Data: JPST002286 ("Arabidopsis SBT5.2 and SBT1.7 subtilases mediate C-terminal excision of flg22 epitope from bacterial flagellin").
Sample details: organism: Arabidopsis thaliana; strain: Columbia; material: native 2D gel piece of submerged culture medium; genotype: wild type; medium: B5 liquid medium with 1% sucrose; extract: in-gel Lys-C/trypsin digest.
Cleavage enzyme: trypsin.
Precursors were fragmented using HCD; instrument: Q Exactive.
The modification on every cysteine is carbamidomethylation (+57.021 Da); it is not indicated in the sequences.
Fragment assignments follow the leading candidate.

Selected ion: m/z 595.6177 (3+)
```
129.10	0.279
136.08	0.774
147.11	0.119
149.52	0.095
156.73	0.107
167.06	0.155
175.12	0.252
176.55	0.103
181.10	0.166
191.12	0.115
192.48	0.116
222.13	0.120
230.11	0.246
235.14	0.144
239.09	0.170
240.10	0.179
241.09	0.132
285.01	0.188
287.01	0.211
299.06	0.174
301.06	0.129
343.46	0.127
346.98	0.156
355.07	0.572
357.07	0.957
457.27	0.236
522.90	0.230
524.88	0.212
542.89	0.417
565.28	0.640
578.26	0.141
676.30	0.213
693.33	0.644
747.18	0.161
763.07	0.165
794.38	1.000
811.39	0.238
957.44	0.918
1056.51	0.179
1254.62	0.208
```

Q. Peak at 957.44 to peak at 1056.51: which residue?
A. The gap amounts to 99.07; the matching residue is valine (V) at residue mass 99.07.

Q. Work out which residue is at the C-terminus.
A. R = arginine.

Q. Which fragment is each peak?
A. 175.12 [y(1)+]; 565.28 [y(4)+]; 693.33 [y(5)+]; 794.38 [y(6)+]; 957.44 [y(7)+]; 1056.51 [y(8)+]; 1254.62 [y(10)+]; 676.30 [y(5)-NH3+]; 230.11 [internal TQ]; 136.08 [imm Y]

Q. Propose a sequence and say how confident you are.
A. QNCKPTVYTQNFER - 0.99